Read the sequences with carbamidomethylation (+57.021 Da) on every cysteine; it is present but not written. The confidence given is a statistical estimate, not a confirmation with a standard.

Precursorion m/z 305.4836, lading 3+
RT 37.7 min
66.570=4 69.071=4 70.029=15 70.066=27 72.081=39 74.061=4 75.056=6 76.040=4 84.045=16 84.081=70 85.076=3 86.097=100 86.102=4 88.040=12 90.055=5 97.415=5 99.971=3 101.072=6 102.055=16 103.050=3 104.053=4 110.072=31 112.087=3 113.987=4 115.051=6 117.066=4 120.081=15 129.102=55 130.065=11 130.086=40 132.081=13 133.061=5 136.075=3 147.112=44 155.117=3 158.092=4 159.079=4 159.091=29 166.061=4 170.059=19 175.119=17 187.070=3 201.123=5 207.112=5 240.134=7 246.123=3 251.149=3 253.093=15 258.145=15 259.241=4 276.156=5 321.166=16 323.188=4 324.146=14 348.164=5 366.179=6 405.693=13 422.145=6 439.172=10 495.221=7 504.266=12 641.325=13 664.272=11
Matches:
1. SWHDIEK | 99%
Modifications: none; Chemical formula: C41H59N11O13; Monoisotopic mass: 913.4294 Da; Error: -0.4 ppm; Share of listed intensity explained: 61%; Backbone bonds with an ion: 4 of 6; Neutral mass: 913.429 Da; Order not fixed by the main ion series: S1-W2, D4-I5
Peaks accounted for: {"y1": 147.112, "y1 2+": 74.061, "y2": 276.156, "y4": 504.266, "y5": 641.325, "y5 2+": 321.166, "y1-H2O": 129.102, "y1-NH3": 130.086, "y2-H2O": 258.145, "y6-NH3 2+": 405.693, "a2": 246.123, "int. HDI": 366.179, "int. WHD": 439.172, "int. HDIE": 495.221, "Imm-E-H2O": 84.045, "Imm-K-NH3": 84.081, "Imm-L/I": 86.097, "Imm-D": 88.040, "Imm-E": 102.055, "Imm-H": 110.072, "Imm-W": 159.091}

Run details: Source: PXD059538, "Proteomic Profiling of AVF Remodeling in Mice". The sample was taken from Mus musculus. The study examines early vascular remodeling after arteriovenous fistula (AVF) creation in mice. Inferior vena cava tissue was collected at postoperative day 7 from AVF and sham-operated male mice and profiled by proteomics to find differentially expressed proteins and pathways. The sample: material: inferior vena cava tissue; time: postoperative day 7. Digestion was done with trypsin. The data come from Q Exactive HF.